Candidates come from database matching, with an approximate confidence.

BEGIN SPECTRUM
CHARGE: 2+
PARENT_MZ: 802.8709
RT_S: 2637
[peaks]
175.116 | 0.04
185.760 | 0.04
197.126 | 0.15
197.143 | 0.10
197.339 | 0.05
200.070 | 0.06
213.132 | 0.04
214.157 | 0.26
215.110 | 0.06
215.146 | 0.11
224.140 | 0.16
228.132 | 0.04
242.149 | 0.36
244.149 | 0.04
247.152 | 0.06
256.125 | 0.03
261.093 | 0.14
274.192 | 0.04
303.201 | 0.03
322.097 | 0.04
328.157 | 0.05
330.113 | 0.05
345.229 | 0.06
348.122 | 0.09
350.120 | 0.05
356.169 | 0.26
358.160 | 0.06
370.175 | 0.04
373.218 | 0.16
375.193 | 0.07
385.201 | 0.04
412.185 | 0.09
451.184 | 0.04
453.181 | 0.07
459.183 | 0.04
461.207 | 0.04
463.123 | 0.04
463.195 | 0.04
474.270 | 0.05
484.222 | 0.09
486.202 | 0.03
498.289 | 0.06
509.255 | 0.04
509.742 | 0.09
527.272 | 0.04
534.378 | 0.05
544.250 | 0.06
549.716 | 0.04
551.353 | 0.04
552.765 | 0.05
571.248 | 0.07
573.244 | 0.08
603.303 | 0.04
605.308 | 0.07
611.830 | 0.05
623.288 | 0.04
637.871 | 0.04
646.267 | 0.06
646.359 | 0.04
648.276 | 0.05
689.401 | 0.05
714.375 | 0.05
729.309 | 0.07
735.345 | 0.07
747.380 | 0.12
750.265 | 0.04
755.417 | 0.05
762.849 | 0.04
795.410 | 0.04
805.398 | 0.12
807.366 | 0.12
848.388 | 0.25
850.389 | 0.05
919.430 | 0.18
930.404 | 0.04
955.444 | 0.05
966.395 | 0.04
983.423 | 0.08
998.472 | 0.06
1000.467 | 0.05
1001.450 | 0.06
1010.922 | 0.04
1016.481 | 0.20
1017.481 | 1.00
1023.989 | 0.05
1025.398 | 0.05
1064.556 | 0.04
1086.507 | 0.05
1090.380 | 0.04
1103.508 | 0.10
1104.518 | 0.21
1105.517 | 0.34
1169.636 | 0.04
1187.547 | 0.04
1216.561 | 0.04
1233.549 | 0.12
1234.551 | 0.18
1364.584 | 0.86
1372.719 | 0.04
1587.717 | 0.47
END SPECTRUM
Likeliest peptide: QLMESPANEMTPTR, probability 0.99
Modifications: none | Mass error: -3.8 ppm | Intensity explained: 28% | Backbone bonds with an ion: 9 of 13 | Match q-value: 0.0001 | Source protein: Cytosol aminopeptidase (Lap3, Q68FS4) | Residues: 201-214 | Taxon: Rattus norvegicus | Observed mass: 1603.727 Da
Interpreted peaks:
ion	m/z
b2	242.149
b3-NH3	356.169
a2	214.157
y7	848.388
y9	1016.481
y8	919.430
y3	373.218
b2-H2O	224.140
y10	1103.508
internal-MES	348.122
b4-H2O	484.222
internal-PANE	412.185
b9-NH3	983.423
y5	605.308
b5-H2O	571.248
y9-H2O	998.472
y10-NH3	1086.507
internal-MES-H2O	330.113
y4	474.270
y1	175.116
internal-LMES	461.207

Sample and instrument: The sample comes from Rattus norvegicus. The sample: strain: Sprague-Dawley; material: liver tissue. The protease used was trypsin. Spectra were acquired on impact II.